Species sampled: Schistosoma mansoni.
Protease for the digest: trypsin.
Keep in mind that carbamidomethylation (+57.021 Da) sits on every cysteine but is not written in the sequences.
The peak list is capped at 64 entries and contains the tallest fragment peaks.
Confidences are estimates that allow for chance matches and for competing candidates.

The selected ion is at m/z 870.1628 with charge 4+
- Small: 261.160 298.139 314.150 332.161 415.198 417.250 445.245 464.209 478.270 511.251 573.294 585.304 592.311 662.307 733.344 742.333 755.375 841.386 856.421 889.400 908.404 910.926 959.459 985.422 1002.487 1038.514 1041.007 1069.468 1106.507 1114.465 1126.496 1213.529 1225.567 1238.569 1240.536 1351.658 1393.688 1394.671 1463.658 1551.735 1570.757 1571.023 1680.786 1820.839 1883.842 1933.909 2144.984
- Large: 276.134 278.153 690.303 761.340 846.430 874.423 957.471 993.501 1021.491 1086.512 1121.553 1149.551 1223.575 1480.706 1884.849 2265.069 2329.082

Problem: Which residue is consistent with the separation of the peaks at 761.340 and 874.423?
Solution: It works out to 113.083, which fits leucine or isoleucine (L/I) (residue mass 113.084).

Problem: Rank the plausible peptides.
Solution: FRCPEALFQPSFLGM[Oxidation]EASGIHETTYNSIMK 99%

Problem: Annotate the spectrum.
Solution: internal LF = 261.160, internal FQ = 276.134, y2 = 278.153, internal PEA = 298.139, internal PSF-H2O = 314.150, internal PSF = 332.161, internal PSFL = 445.245, b3 = 464.209, y4 = 478.270, b8(2+) = 511.251, y5 = 592.311, a5 = 662.307, b5 = 690.303, a6 = 733.344, y6 = 755.375, b6 = 761.340, a7 = 846.430, y7 = 856.421, b7 = 874.423, y8 = 957.471, a8 = 993.501, b8 = 1021.491, y9 = 1086.512, a9 = 1121.553, b9 = 1149.551, y10 = 1223.575, y12 = 1393.688, y25(2+) = 1394.671, b12 = 1480.706, y14 = 1551.735, y15 = 1680.786, y17-CH4SO = 1820.839, y17 = 1884.849, y19 = 2144.984, y21 = 2329.082

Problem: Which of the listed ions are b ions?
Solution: b3, b5, b6, b7, b8, b9 and b12.

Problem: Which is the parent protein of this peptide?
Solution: Actin-1 (P53470), residues 256 to 285; it is shared, with other genes numbering 1.

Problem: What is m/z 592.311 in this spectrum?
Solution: The peak at m/z 592.311 is the ion y5, which here means the last 5 residues (NSIMK), charge 1+.

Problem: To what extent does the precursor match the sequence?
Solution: By calculation the m/z is 870.1624, which means an error of +0.5 ppm.